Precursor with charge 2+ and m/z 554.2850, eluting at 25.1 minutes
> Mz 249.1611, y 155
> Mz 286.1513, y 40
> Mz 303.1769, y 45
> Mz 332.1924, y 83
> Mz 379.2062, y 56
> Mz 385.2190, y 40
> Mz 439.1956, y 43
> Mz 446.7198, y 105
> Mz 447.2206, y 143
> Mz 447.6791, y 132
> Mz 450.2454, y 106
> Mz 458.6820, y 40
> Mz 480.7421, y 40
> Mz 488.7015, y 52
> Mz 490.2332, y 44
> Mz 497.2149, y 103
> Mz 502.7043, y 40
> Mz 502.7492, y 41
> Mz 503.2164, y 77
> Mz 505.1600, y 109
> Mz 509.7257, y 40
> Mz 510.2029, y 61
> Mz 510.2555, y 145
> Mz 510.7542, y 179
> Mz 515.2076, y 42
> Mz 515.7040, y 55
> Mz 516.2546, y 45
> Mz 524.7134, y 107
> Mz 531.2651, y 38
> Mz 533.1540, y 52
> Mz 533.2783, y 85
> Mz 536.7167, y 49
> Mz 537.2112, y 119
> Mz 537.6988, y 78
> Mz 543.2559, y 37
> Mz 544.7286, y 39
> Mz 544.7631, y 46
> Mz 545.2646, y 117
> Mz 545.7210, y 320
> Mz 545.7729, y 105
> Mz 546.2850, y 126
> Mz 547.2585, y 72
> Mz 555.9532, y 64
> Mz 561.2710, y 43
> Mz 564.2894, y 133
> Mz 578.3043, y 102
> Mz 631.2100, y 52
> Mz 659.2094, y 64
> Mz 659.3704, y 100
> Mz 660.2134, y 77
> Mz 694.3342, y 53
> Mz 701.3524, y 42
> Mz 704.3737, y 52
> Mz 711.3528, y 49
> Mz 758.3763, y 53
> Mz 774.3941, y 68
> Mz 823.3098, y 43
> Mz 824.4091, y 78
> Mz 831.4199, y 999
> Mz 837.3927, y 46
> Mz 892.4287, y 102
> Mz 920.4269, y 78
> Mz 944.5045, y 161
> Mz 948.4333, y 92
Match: YIGDIVDGQK
Certainty: 50%
Close rivals: YLGDIVDGQK (50%)
Assignments for the leading candidate: {"831.4199": "y8", "944.5045": "y9", "249.1611": "a2", "447.2206": "y4", "546.2850": "y5", "545.7729": "precursor-NH3++", "659.3704": "y6", "332.1924": "y3", "774.3941": "y7", "758.3763": "b7-H2O"}

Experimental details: Origin (species): Flavobacterium sp. F52. Whole-cell proteomics of Flavobacterium strains grown on xyloglucan versus glucose as sole carbon source to identify the machinery for xyloglucan utilisation. Triplicate cultures were compared by label-free quantification, revealing an induced polysaccharide utilisation locus (XyGUL). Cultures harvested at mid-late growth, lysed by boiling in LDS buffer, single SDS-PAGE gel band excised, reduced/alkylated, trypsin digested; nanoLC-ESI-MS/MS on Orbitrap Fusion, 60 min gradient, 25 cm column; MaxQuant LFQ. The sample: strain: DSM2064 (UW101); material: whole cells; medium: minimal A medium with xyloglucan. Protein cleavage by trypsin. Measurements were performed with Orbitrap Fusion as the instrument.